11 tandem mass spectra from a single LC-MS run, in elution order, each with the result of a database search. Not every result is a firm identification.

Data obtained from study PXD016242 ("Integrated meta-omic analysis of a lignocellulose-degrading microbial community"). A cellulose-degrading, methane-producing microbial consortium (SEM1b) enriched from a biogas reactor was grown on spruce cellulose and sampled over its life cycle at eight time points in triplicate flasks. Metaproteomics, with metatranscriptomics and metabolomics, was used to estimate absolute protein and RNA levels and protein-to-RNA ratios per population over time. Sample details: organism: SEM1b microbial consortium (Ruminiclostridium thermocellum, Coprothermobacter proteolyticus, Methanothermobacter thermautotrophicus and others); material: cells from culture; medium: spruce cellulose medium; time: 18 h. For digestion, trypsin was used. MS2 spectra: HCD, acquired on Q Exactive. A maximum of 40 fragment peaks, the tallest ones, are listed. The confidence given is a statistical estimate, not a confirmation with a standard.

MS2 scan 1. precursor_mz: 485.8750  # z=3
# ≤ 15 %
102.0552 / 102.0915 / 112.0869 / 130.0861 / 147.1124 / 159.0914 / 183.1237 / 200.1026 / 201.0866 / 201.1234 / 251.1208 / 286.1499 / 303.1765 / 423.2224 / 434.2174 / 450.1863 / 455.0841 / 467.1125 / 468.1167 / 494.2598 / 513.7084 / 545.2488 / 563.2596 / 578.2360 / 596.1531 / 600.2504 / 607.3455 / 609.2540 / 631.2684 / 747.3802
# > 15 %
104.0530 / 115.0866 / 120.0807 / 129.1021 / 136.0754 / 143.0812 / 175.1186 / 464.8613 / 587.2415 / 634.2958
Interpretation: AAGVDELIAEMQR, carrying an iron(III) ion in place of three protons (+52.911 Da) at an undetermined site
Match confidence: 0.90
Fragment matches: y1+ (175.12), y2+ (303.18), y3+ (434.22), y4+ (563.26), y5+ (634.30), y6+ (747.38), b2+ (143.08), b3+ (200.10), b5+ (467.11), b6+ (596.15), y2-NH3+ (286.15), y4-H2O+ (545.25), a2+ (115.09), int. AE (201.09), imm E (102.06), imm M (104.05), imm R-NH3 (112.09)

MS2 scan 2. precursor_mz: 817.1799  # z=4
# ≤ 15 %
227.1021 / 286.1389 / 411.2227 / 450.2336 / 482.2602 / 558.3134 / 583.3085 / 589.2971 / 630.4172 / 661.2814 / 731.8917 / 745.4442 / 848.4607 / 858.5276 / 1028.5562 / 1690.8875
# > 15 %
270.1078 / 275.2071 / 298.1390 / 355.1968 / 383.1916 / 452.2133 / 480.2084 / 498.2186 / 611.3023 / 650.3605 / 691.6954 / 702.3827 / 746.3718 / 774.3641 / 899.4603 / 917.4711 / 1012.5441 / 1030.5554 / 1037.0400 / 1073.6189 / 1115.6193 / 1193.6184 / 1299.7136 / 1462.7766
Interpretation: KYPAELAGSLYPN[Deamidated]GIDIYPESQLDELIKK
Match confidence: 0.85
PTMs: deamidation on N13; Share of listed intensity explained: 77%
Fragment matches: y2+ (275.21), y5+ (630.42), y6+ (745.44), y7+ (858.53), y9+ (1073.62), y11+ (1299.71), y11++ (650.36), y12+ (1462.78), y12++ (731.89), y14+ (1690.89), y18++ (1037.04), y18+++ (691.70), b5+ (589.30), b6+ (702.38), b9+ (917.47), b10+ (1030.56), b11+ (1193.62), b9-H2O+ (899.46), b9-H2O++ (450.23), b10-H2O+ (1012.54), int. PE (227.10), int. PN[Deamidated]G (270.11), int. N[Deamidated]GI (286.14), int. PAE (298.14), int. PN[Deamidated]GI (383.19), int. PAEL (411.22), int. PAELA (482.26), int. PN[Deamidated]GID (498.22), int. PN[Deamidated]GIDI (611.30)

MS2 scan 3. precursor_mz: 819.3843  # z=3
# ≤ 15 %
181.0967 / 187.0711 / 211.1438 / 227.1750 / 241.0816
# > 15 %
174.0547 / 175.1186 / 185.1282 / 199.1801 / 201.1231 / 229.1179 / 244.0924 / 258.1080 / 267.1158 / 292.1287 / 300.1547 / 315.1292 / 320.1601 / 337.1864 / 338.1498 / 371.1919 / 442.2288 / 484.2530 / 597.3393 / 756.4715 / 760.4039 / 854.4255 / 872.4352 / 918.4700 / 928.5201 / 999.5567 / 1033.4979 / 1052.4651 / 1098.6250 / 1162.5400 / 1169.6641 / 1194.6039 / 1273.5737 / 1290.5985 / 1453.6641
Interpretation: LAIDAASTEMYQEDGTYLFW[Trp->Kynurenin]K
Match confidence: 0.90
PTMs: oxidation to kynurenine on W20; Share of listed intensity explained: 49%
Fragment matches: y2+ (337.19), y3+ (484.25), y4+ (597.34), y5+ (760.40), y7+ (918.47), y8+ (1033.50), y9+ (1162.54), y10+ (1290.60), y11+ (1453.66), b2+ (185.13), b9+ (872.44), y2-NH3+ (320.16), y10-NH3+ (1273.57), b9-H2O+ (854.43), int. DAA (258.11), int. AID (300.15), int. AIDA (371.19)

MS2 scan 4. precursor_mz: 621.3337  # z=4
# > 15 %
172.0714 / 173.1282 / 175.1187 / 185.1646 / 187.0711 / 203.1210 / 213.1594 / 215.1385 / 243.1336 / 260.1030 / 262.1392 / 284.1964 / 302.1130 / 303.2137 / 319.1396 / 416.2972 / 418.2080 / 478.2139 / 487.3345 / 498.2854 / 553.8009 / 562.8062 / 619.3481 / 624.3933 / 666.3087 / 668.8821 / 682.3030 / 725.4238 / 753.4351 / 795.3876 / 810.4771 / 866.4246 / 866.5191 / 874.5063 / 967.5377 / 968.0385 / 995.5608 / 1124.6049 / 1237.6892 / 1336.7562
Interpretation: NGFVMGEGAGILVLEELEHALKR
Match confidence: 0.75
Fragment matches: y1+ (175.12), y2+ (303.21), y3+ (416.30), y4+ (487.33), y5+ (624.39), y6+ (753.44), y7+ (866.52), y8+ (995.56), y8++ (498.29), y9+ (1124.60), y9++ (562.81), y10+ (1237.69), y10++ (619.35), y11+ (1336.76), y11++ (668.88), y12++ (725.42), y14++ (810.48), y16++ (874.51), y18++ (967.54), b2+ (172.07), b3+ (319.14), b4+ (418.21), y9-H2O++ (553.80), b3-NH3+ (302.11), int. LV-CO (185.16), int. GE (187.07), int. LV (213.16), int. LE-CO (215.14), int. LE (243.13), int. GIL (284.20), y18++ iso1 (968.04)

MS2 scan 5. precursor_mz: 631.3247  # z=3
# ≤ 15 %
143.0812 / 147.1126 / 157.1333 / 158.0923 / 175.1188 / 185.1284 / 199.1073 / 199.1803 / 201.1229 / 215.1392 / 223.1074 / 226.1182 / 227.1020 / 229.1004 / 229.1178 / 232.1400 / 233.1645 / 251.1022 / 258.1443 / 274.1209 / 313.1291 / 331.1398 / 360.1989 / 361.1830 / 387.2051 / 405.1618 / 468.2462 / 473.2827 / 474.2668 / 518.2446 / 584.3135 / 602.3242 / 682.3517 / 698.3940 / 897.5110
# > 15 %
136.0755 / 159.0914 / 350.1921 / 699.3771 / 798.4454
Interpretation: AAMMLFGSWVVPQ[Deamidated]IQGR
Match confidence: 0.55
Could also be: AAMMLFGSWVVPQIQ[Deamidated]GR - 0.40
Fragment matches, assuming the first: y1+ (175.12), y2+ (232.14), y3+ (360.20), y4+ (473.28), y5+ (602.32), y6+ (699.38), y6++ (350.19), y7+ (798.45), y8+ (897.51), b2+ (143.08), b3+ (274.12), b4+ (405.16), b5+ (518.24), y1-NH3+ (158.09), y6-NH3+ (682.35), int. PQ[Deamidated]-CO (199.11), int. PQ[Deamidated] (227.10), int. GSW-H2O (313.13), int. GSW (331.14), int. PQ[Deamidated]IQ (468.25), imm W (159.09)

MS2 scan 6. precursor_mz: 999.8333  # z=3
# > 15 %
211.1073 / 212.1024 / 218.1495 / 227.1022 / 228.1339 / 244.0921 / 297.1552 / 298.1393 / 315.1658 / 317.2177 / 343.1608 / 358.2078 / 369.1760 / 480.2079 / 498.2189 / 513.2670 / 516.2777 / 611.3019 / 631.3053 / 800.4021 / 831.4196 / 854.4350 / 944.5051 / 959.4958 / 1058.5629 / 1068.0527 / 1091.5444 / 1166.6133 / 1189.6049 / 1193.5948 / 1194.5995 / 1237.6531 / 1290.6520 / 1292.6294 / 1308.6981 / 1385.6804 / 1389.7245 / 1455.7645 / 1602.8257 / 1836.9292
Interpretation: NISVDDFAGQLSFFFAAHNNLLEEVAK as its M+1 isotope
Match confidence: 0.90
PTMs: none; Share of listed intensity explained: 34%
Fragment matches: y2+ (218.15), y3+ (317.22), y10+ (1166.61), y11+ (1237.65), y12+ (1308.70), y13+ (1455.76), y14+ (1602.83), y16+ (1836.93), y19++ (1068.05), b2+ (228.13), b3+ (315.17), b2-NH3+ (211.11), b3-H2O+ (297.16), b3-NH3+ (298.14)

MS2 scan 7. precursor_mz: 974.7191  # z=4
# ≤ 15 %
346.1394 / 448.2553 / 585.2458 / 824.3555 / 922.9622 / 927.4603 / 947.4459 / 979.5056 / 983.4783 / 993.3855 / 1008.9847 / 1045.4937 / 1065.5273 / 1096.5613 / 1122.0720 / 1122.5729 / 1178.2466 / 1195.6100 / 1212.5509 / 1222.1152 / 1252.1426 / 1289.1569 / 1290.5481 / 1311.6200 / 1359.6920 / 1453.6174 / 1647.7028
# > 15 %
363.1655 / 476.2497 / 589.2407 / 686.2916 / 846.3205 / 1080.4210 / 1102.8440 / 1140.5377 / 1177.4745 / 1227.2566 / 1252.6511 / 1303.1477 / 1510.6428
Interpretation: SQFLLGDTRPLDEVIYELASHGYIPSFC[Carbamidomethyl]TSC[Carbamidomethyl]YR as its M+1 isotope
Match confidence: 0.90
PTMs: carbamidomethylation on C28 and carbamidomethylation on C31; Share of listed intensity explained: 75%
Fragment matches: y4+ (585.25), y5+ (686.29), y6+ (846.32), y7+ (993.39), y8+ (1080.42), y9+ (1177.47), y9++ (589.24), y10+ (1290.55), y11+ (1453.62), y12+ (1510.64), y13+ (1647.70), y13++ (824.36), y26+++ (1045.49), y28+++ (1102.84), y29+++ (1140.54), y31+++ (1227.26), b3+ (363.17), b4+ (476.25), b23++ (1303.15), b24++ (1359.69), b3-NH3+ (346.14), a4+ (448.26)

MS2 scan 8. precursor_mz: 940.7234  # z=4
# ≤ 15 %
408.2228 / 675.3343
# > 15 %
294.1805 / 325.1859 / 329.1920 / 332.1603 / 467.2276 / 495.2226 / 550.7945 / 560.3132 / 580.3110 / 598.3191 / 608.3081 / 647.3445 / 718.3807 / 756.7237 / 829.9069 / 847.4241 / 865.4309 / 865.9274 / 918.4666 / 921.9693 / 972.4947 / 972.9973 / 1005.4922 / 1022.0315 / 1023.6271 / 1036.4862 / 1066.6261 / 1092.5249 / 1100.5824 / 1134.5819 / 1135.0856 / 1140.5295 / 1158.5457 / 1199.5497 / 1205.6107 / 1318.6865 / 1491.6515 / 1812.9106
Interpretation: ELGAQVAEC[Carbamidomethyl]SLPLTEYAIPAYYIISSAEASSNLAR as its M+2 isotope
Match confidence: 0.90
PTMs: carbamidomethylation on C9; Share of listed intensity explained: 44%
Fragment matches: y5+ (560.31), y6+ (647.34), y7+ (718.38), y8+ (847.42), y9+ (918.47), y10+ (1005.49), y11+ (1092.52), y12+ (1205.61), y13+ (1318.69), y17+ (1812.91), y32++++ (865.43), b6+ (598.32), b11+ (1158.55), b6-H2O+ (580.31), b11-H2O+ (1140.53), int. PAY (332.16), int. PAYY (495.22), int. PAYYI (608.31), int. PLTEYA (675.33)

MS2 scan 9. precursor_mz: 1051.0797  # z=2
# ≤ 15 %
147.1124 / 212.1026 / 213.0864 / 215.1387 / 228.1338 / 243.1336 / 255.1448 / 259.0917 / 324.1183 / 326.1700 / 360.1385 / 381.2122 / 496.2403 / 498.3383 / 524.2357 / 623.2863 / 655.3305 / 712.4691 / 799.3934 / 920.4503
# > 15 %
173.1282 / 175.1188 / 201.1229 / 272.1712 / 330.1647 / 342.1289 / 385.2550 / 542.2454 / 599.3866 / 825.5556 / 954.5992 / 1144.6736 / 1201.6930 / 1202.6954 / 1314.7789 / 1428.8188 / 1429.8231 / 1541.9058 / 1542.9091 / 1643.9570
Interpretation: SIEETLNLGW[Dioxidation]ELLTILPK
Match confidence: 0.35
Fragment matches: y1+ (147.11), y9+ (1144.67), y10+ (1201.69), y11+ (1314.78), y12+ (1428.82), y13+ (1541.91), b2+ (201.12), b3+ (330.16), b5-H2O+ (542.25), b6-H2O+ (655.33), a2+ (173.13), y10+ iso1 (1202.70), y12+ iso1 (1429.82), y13+ iso1 (1542.91)

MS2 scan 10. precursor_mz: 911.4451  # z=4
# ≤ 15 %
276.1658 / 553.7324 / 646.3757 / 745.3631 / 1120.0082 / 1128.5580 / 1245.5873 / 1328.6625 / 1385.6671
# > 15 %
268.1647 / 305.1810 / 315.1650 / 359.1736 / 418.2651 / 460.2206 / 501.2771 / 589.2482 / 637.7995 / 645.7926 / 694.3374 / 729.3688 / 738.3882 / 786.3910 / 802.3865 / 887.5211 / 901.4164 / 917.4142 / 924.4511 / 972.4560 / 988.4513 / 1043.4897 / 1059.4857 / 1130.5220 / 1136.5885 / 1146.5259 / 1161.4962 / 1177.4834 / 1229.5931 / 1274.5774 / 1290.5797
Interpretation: ITAAATSGEAPDITQVGSTWTAAIGAM[Oxidation]EGALVELTGK with a potassium ion in place of a proton (+37.956 Da) (unlocalised)
Match confidence: 0.40
Fragment matches: y3+ (305.18), y4+ (418.27), y6+ (646.38), y9+ (887.52), y15++ (738.39), y27++ (1385.67), b9+ (802.39), b3-H2O+ (268.16)

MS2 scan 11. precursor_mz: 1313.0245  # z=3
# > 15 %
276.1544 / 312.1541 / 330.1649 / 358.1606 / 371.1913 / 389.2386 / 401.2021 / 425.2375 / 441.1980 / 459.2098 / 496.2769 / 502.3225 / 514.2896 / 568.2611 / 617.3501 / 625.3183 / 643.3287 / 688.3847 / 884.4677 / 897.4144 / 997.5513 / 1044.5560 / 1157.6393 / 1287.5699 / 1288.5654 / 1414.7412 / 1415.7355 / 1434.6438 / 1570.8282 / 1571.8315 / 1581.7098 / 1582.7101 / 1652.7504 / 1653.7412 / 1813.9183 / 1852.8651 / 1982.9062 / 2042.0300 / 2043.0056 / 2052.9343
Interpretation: EISLAIEQIAQGVTQQAIDINEGVQEINELADIIEK as its M+2 isotope
Match confidence: 0.85
PTMs: none; Share of listed intensity explained: 49%
Fragment matches: y2+ (276.15), y3+ (389.24), y4+ (502.32), y5+ (617.35), y6+ (688.38), y9+ (1044.56), y10+ (1157.64), y12+ (1414.74), y14+ (1570.83), y16+ (1813.92), y18+ (2042.03), b3+ (330.16), b5+ (514.29), b8+ (884.47), b9+ (997.55), b3-H2O+ (312.15), b4-H2O+ (425.24), b5-H2O+ (496.28), int. IEQ (371.19), y12+ iso1 (1415.74), y14+ iso1 (1571.83)